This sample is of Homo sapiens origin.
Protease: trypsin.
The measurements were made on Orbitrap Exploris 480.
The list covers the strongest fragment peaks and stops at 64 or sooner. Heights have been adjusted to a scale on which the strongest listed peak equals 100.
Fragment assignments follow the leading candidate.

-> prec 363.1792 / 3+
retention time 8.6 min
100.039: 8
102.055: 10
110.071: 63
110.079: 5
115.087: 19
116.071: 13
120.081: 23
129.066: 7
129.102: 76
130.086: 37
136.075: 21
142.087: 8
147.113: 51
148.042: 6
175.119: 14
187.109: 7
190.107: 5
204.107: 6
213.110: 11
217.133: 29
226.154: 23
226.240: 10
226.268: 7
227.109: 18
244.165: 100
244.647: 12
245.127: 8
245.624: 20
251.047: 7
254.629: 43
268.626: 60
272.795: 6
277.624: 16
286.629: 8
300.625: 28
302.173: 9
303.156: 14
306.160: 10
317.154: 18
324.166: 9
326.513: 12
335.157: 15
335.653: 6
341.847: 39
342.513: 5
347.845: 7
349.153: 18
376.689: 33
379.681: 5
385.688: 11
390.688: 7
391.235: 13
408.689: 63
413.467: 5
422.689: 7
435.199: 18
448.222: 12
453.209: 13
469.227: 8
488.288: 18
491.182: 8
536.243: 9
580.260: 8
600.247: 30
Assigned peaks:
147.11 y1 +K
244.17 y2 +P
391.24 y3 +F
488.29 y4 +P
244.65 y4²⁺
324.17 b2 +HK[Carboxymethyl]
453.21 b3 +E
227.11 b3²⁺
600.25 b4 +M[Oxidation]
300.63 b4²⁺
349.15 b5²⁺ +P
422.69 b6²⁺ +F
129.10 y1-H2O
130.09 y1-NH3
226.15 y2-H2O
306.16 b2-H2O
435.20 b3-H2O
536.24 b4-CH4SO
341.85 precursor-CH4SO³⁺
102.06 imm E
110.07 imm H
120.08 imm F
Top hit: HK[Carboxymethyl]EM[Oxidation]PFPK - 75%; anything else - 25%